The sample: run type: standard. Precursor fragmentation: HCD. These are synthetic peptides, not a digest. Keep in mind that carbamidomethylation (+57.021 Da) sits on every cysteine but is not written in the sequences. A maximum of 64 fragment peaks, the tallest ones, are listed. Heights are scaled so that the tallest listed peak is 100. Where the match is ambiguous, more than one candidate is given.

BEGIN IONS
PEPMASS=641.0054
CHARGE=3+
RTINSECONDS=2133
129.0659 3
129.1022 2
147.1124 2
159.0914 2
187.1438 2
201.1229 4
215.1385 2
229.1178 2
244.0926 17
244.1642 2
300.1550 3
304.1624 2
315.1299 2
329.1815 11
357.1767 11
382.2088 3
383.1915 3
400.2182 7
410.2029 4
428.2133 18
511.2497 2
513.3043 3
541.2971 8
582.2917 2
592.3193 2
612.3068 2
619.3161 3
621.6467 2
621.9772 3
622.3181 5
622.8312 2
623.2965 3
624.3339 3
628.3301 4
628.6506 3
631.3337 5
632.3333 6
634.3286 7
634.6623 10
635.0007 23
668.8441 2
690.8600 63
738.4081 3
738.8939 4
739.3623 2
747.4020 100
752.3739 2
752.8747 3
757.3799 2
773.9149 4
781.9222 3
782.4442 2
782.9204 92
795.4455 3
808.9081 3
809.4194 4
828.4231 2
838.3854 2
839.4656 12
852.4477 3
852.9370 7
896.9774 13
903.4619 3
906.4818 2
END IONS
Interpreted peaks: 690.8600 (y12^2+) | 747.4020 (y13^2+) | 782.9204 (y14^2+) | 839.4656 (y15^2+) | 896.9774 (y16^2+) | 129.0659 (b2) | 244.0926 (b3) | 357.1767 (b4) | 428.2133 (b5) | 541.2971 (b6) | 631.3337 (y11-18^2+) | 738.8939 (y13-17^2+) | 773.9149 (y14-18^2+) | 410.2029 (b5-18) | 624.3339 (b7-18) | 329.1815 (a4) | 400.2182 (a5) | 513.3043 (a6) | 635.0007 (p-18^3+) | 187.1438 (int. LT-28) | 201.1229 (int. DL-28) | 215.1385 (int. LT) | 229.1178 (int. DL) | 300.1550 (int. ADL) | 315.1299 (int. AGEG) | 159.0914 (imm. W)
Sequence: GADLALTPLAGEGHTRWR 90%
Modifications: none | Molecular formula: C84H133N27O25 | Calculated monoisotopic mass: 1919.9966 Da | Precursor error: -1.2 ppm | Observed mass: 1919.994 Da | Order not shown by the fragments: G1-A2, T7-R18